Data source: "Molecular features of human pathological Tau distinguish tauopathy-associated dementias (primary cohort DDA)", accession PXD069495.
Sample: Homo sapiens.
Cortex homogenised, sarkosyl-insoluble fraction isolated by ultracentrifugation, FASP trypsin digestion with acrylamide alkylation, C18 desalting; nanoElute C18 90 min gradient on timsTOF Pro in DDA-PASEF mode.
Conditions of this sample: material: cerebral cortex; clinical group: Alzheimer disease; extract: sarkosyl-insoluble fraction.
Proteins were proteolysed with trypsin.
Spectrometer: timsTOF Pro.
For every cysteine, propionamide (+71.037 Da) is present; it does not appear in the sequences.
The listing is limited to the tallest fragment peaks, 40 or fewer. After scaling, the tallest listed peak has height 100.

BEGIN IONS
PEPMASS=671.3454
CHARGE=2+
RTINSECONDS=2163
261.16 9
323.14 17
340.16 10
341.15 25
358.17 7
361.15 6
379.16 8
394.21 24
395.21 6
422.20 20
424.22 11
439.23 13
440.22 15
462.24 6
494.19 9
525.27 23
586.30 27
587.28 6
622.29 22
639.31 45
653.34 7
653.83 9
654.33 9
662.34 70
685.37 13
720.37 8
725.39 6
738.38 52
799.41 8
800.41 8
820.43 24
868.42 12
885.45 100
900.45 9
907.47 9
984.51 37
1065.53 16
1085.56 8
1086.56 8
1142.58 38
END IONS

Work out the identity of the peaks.
261.16 = y(2)+ | 424.22 = y(3)+ | 525.27 = y(4)+ | 639.31 = y(5)+ | 738.38 = y(6)+ | 885.45 = y(7)+ | 984.51 = y(8)+ | 1085.56 = y(9)+ | 1142.58 = y(10)+ | 358.17 = b(4)+ | 622.29 = y(5)-NH3+ | 720.37 = y(6)-H2O+ | 868.42 = y(7)-NH3+ | 340.16 = b(4)-H2O+ | 341.15 = b(4)-NH3+ | 439.23 = b(5)-H2O+ | 440.22 = b(5)-NH3+ | 586.30 = b(6)-H2O+ | 587.28 = b(6)-NH3+ | 685.37 = b(7)-H2O+ | 799.41 = b(8)-H2O+ | 900.45 = b(9)-H2O+ | 662.34 = p-H2O++ | 361.15 = NTY-H2O internal | 379.16 = NTY internal | 462.24 = FVNT internal | 800.41 = b(8)-H2O+ iso1 | 1086.56 = y(9)+ iso1

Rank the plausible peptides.
QAGTVFVNTYNK, secure